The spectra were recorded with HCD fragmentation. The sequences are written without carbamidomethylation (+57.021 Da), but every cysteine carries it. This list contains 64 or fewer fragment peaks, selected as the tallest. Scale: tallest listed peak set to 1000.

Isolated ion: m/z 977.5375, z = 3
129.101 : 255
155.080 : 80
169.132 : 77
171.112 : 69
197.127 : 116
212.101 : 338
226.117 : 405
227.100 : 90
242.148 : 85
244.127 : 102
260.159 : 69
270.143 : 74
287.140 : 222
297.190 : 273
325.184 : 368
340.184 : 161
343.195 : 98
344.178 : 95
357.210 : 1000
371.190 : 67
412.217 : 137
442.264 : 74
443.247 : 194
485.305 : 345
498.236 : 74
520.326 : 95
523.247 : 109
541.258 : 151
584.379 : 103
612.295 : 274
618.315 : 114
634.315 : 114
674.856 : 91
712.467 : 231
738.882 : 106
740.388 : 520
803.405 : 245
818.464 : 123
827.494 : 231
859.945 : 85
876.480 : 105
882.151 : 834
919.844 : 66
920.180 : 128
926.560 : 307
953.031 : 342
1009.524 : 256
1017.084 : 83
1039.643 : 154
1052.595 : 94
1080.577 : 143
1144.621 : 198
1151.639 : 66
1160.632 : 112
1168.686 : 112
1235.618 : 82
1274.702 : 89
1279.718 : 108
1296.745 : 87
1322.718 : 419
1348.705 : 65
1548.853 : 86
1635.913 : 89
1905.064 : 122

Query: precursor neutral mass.
Result 2929.591 Da; calc: (m/z − 1.00728) × 3.

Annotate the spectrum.
260.159,y2 +QL
357.210,y3 +P
485.305,y4 +K
584.379,y5 +V
712.467,y6 +K
827.494,y7 +D
926.560,y8 +V
1039.643,y9 +I
520.326,y9++
1168.686,y10 +E
1296.745,y11 +Q
1635.913,y14 +PEI
818.464,y14++
1905.064,y17 +PAT
953.031,y17++
1017.084,y18++ +K
1052.595,y19++ +A
1160.632,y21++ +SE
1322.718,y25++
882.151,y25+++
919.844,y26+++ +I
287.140,b2 +(ac)-MI
498.236,b5 +PGG
242.148,y2-H2O
340.184,y3-NH3
1279.718,y11-NH3
1151.639,y21-H2O++
155.080,internal PG
171.112,internal GL
212.101,internal PGG
226.117,internal PQ
227.100,internal PE
244.127,internal DK
270.143,internal PAT
297.190,internal AKP
325.184,internal IPGG
343.195,internal VDK
371.190,internal EIQ
412.217,internal PGGLS
442.264,internal VDKV
541.258,internal PGGLSE
920.180,y26+++ isotope

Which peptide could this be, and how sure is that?
(ac)-MIPGGLSEAKPATPEIQEIVDKVKPQL
Match probability: 0.99